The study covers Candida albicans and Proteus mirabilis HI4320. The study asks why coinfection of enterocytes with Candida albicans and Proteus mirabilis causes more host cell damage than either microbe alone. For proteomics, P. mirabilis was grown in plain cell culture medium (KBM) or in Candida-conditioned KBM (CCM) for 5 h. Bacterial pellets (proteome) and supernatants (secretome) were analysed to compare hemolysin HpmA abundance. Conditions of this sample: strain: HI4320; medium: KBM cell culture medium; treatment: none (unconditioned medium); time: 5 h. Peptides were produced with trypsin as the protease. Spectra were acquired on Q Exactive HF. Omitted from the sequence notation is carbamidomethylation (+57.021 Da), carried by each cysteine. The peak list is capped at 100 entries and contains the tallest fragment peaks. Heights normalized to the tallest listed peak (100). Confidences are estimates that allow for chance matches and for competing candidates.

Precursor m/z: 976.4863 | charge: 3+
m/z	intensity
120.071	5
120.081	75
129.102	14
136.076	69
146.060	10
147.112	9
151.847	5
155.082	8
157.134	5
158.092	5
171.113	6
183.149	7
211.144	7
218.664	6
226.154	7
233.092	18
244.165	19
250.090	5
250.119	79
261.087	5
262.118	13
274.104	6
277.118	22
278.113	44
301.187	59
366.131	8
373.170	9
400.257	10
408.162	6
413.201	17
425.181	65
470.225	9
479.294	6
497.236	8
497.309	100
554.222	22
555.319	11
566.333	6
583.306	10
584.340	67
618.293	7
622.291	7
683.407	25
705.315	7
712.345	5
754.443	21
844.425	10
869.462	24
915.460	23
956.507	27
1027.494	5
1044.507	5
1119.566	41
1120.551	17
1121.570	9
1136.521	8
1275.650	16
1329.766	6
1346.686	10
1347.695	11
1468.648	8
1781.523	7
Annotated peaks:
| m/z | ion |
|---|---|
| 147.112 | y1 +K |
| 244.165 | y2 +P |
| 301.187 | y3 +G |
| 400.257 | y4 +V |
| 497.309 | y5 +P |
| 584.340 | y6 +S |
| 683.407 | y7 +V |
| 754.443 | y8 +A |
| 869.462 | y9 +D |
| 956.507 | y10 +S |
| 1119.566 | y11 +Y |
| 1275.650 | y13 +GV |
| 1346.686 | y14 +A |
| 278.113 | b2 +NY |
| 425.181 | b3 +F |
| 554.222 | b4 +E |
| 1136.521 | b10 |
| 1468.648 | b13 +FNA |
| 129.102 | y1-H2O |
| 226.154 | y2-H2O |
| 566.333 | y6-H2O |
| 261.087 | b2-NH3 |
| 250.119 | a2 |
| 155.082 | int GP |
| 171.113 | int GL |
| 183.149 | int PL-CO |
| 211.144 | int PL |
| 262.118 | int FN |
| 274.104 | int SDA |
| 277.118 | int FE |
| 366.131 | int YSD |
| 373.170 | int LSDG |
| 413.201 | int PLSD |
| 470.225 | int PLSDG |
| 583.306 | int PLSDGL |
| 120.081 | Imm-F |
| 136.076 | Imm-Y |
| 1347.695 | y14 isotope |
Best match: NYFEPLSDGLFNALAGVYSDAVSPVGPK
Posterior probability: 99%
Other contenders: none
Elemental formula: C135H199N31O42; Precursor error: -0.6 ppm; Intensity explained: 83%; Source protein: High frequency lysogenization protein HflD homolog (hflD, B4EVG1); Position in protein: 121-148; Species: Proteus mirabilis; Observed mass: 2926.437 Da; Residues the ladder does not order: N1-Y2, P5-L10, F11-A13, G16-V17